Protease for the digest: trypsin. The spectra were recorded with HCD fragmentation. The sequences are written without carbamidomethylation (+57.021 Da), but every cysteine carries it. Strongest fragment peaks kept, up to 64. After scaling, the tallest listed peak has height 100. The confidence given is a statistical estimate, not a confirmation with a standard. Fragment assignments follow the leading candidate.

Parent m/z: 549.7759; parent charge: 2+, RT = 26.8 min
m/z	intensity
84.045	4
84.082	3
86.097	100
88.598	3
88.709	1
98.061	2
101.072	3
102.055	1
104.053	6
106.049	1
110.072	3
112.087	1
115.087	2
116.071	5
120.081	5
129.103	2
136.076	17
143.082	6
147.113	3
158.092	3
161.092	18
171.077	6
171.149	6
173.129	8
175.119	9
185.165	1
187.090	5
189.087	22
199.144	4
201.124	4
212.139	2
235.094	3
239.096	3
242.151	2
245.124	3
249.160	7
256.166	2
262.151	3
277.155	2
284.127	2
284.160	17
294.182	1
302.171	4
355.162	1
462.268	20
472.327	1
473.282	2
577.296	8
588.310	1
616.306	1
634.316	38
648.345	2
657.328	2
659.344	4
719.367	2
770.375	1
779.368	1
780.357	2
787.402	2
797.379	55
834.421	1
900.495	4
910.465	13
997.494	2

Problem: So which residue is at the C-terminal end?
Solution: It is arginine (R).

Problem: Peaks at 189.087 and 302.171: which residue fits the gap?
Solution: gap=113.084; residue=leucine or isoleucine (L/I); residue mass=113.084

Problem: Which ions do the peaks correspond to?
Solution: 86.097 [imm. L/I], 112.087 [imm. R-NH3], 136.076 [imm. Y], 158.092 [y1-NH3], 161.092 [a2], 171.077 [b2-H2O], 173.129 [int. SI-CO], 175.119 [y1], 189.087 [b2], 201.124 [int. SI], 245.124 [y2-NH3], 249.160 [int. IY-CO], 262.151 [y2], 277.155 [int. IY], 284.160 [b3-H2O], 302.171 [b3], 462.268 [y4], 577.296 [y5], 616.306 [y6-H2O], 634.316 [y6], 779.368 [y7-H2O], 780.357 [y7-NH3], 797.379 [y7], 910.465 [y8], 997.494 [y9]

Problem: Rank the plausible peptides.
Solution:
#1 TSIYGDSLSR (99%)

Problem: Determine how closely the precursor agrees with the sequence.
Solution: The calculated m/z is 549.7749, so the error is +1.8 ppm.